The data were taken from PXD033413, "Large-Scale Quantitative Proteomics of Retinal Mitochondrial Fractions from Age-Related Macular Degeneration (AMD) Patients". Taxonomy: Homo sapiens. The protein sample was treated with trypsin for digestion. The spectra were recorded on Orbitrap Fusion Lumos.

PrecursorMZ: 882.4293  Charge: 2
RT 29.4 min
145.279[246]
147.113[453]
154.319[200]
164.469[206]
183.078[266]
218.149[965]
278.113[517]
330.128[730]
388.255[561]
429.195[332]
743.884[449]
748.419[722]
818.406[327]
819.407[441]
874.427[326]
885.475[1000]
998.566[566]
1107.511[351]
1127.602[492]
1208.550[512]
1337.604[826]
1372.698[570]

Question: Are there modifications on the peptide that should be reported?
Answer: No, none to report.

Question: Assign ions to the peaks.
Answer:
147.113	y1
218.149	y2
278.113	b2
388.255	y4
743.884	y15++
748.419	y8
885.475	y9
998.566	y10
1127.602	y11
1372.698	y14

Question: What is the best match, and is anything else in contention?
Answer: YNNGSTELHSSSVGLAK [near certain]